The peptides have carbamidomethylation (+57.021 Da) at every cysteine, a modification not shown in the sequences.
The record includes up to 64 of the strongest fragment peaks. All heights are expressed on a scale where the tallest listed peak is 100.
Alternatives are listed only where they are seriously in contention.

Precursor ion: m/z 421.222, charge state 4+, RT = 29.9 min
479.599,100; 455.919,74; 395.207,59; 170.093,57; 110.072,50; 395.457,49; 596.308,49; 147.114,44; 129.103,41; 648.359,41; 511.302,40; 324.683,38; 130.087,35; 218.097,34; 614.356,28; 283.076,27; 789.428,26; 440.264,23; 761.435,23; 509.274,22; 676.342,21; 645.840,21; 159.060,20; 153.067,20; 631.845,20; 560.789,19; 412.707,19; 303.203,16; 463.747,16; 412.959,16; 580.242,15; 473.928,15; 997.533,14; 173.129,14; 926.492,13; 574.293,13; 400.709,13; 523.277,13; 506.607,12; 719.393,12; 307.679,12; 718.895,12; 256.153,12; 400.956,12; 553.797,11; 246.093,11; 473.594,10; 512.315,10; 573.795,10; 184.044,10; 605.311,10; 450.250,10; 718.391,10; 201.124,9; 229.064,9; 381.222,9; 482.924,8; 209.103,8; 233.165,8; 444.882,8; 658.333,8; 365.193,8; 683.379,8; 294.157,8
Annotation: 147.114 y1 | 303.203 y3 | 440.264 y4 | 511.302 y5 | 256.153 y5(2+) | 648.359 y6 | 324.683 y6(2+) | 761.435 y7 | 381.222 y7(2+) | 683.379 y12(2+) | 455.919 y12(3+) | 718.895 y13(2+) | 479.599 y13(3+) | 523.277 y14(3+) | 246.093 b2 | 129.103 y1-H2O | 130.087 y1-NH3 | 229.064 b2-NH3 | 218.097 a2 | 173.129 int(SI-CO) | 201.124 int(SI) | 209.103 int(HA) | 294.157 int(HGV) | 365.193 int(AHGV) | 110.072 imm. H | 719.393 y13(2+) isotope
Sequence: NMATRPYSIHAHGVK - high, 99%
Molecular formula: C73H116N24O20S
Monoisotopic mass: 1680.8518 Da
Backbone bonds with an ion: 9 of 14
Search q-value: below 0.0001
Organism: Mus musculus
Observed mass: 1680.859 Da

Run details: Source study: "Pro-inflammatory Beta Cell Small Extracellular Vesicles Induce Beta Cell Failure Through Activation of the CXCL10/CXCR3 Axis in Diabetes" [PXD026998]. Source organism: Mus musculus. Recorded for this sample: strain: MIN6; material: small extracellular vesicles from beta cells; treatment: pro-inflammatory cytokines. The digestion used trypsin. Run on Orbitrap Fusion Lumos, fragmented with HCD.